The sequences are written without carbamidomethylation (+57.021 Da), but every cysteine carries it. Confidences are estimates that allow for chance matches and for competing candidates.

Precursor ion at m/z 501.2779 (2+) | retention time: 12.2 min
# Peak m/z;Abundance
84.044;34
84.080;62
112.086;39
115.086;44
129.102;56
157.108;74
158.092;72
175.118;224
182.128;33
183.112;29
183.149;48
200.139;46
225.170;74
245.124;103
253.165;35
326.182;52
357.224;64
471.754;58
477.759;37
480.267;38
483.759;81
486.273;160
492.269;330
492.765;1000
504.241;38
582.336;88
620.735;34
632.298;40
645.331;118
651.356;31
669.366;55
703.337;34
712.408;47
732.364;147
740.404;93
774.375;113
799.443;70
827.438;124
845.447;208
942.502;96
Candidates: {"RLSPQSASR": "99%"}
PTMs: none
Chemical formula: C40H72N16O14
Calculated mass: 1000.5414 Da
Precursor mass error: -0.1 ppm
Cleavages seen: 7 of 8
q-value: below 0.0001
Protein: transaldolase (KIW84_042157, A0A9D5AMD5)
Residues: 334-342
Taxon: Pisum sativum
Precursor neutral mass: 1000.541 Da
Annotated peaks: {"84.04": "Imm-Q-NH3", "112.09": "Imm-R-NH3", "157.11": "y1-H2O", "158.09": "y1-NH3", "175.12": "y1", "245.12": "y2-NH3", "253.17": "b2-NH3", "326.18": "b6-H2O²⁺", "357.22": "b3", "492.27": "p-H2O²⁺", "492.77": "p-NH3²⁺", "582.34": "b5", "645.33": "y6", "651.36": "b6-H2O", "669.37": "b6", "712.41": "a7", "732.36": "y7", "740.40": "b7", "799.44": "a8", "827.44": "b8", "845.45": "y8"}

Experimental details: Sample source (organism): Lathyrus oleraceus. Conditions of this sample: material: chloroplast membrane fraction; extract: sucrose gradient membrane fraction, in-gel tryptic digest. Digestion enzyme: trypsin. The measurements were made on Orbitrap Eclipse.